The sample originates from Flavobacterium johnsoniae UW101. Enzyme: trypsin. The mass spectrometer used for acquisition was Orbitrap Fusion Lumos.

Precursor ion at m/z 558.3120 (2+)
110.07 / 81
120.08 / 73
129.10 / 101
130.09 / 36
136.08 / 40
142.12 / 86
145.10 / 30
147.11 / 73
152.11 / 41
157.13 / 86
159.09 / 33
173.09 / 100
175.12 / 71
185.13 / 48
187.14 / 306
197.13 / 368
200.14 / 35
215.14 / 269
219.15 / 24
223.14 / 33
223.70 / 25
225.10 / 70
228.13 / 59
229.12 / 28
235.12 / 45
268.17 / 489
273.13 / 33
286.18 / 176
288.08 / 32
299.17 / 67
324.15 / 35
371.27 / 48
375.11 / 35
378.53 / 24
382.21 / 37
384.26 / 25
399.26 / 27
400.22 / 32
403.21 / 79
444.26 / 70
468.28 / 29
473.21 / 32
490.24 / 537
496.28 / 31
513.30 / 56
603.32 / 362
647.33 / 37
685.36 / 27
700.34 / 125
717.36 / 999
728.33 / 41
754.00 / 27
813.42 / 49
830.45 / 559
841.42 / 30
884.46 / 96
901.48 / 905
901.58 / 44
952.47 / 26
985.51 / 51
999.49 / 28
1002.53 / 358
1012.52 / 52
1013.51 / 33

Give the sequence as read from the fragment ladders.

Given a precursor m/z of 558.3120 and a charge of 2+, the neutral mass equals 1114.609 Da.

The y ladder begins at 19.018 (water plus a proton) and is read from the C-terminus:
y1 175.12: +156.10 = R
y3 403.21: +228.09 = a gap, perhaps M + P, or N + N
y4 490.24: +87.03 = S
y5 603.32: +113.08 = L/I
y6 717.36: +114.04 = N
y7 830.45: +113.09 = L/I
y8 901.48: +71.03 = A
y9 1002.53: +101.05 = T
Delta mass, final y ion to intact peptide (MH+): 113.09 = L/I

b series, read from the N-terminus, beginning at a proton (1.007):
b2 215.14: +214.13 = a gap, perhaps L/I + T
b3 286.18: +71.04 = A
b4 399.26: +113.08 = L/I
b5 513.30: +114.04 = N

What the steps support is LTALNLS<gap 228.09>R; they leave the rest open. Any L could be I.

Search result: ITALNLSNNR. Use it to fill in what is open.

NN weighs 228.086, for the gap of 228.09.
The peptide's calculated mass is 1114.609 Da.

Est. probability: 99%
Peaks accounted for: {"717.36": "y6+", "901.48": "y8+", "830.45": "y7+", "490.24": "y4+", "268.17": "b3-H2O+", "197.13": "b2-H2O+", "603.32": "y5+", "1002.53": "y9+", "187.14": "a2+", "215.14": "b2+", "286.18": "b3+", "700.34": "y6-NH3+", "173.09": "TA internal", "884.46": "y8-NH3+", "157.13": "AL-CO internal", "403.21": "y3+", "175.12": "y1+", "299.17": "ALN internal", "228.13": "LN internal", "513.30": "b5+", "985.51": "y9-NH3+", "813.42": "y7-NH3+", "185.13": "AL internal", "371.27": "a4+", "200.14": "LN-CO internal", "400.22": "TALN internal", "473.21": "y4-NH3+", "496.28": "b5-NH3+", "145.10": "TA-CO internal", "399.26": "b4+"}